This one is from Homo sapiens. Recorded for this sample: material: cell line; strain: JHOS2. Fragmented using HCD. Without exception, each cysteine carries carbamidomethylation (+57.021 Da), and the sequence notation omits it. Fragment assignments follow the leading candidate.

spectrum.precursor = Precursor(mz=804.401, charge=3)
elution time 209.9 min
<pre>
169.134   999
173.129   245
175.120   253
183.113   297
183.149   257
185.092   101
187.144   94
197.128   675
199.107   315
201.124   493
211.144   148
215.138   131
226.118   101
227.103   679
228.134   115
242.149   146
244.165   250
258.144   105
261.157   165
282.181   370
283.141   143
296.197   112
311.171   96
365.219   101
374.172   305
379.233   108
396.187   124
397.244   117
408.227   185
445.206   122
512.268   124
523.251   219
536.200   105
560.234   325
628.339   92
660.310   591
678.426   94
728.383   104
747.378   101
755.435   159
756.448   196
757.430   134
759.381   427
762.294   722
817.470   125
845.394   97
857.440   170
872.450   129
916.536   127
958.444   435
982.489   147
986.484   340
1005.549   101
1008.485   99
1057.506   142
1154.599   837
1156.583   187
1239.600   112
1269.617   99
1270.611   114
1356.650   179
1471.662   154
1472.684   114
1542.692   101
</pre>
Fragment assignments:
173.129 a2
183.113 b2-H2O
201.124 b2
261.157 y2
282.181 b3-H2O
283.141 int. PAN
296.197 int. VPV
374.172 int. PEF
379.233 b4-H2O
397.244 b4
408.227 y3
445.206 int. PEFA
523.251 y4
560.234 int. PEFAD
660.310 y5
759.381 y6
845.394 y15++
872.450 y7
958.444 y17++
1154.599 y10
1239.600 b12-H2O
1269.617 y11
1270.611 y11 isotope
1356.650 y12
1471.662 y13
1542.692 y14
Call: ISVPVPEFADSDPANIVHDFNK (prob. 0.99)
Modifications: none
Theoretical neutral mass: 2410.1805 Da
Share of listed intensity explained: 45%
Protein match: Integral membrane protein 2B (ITM2B, Q9Y287)
Position in protein: 130-151
Measured neutral mass: 2410.181 Da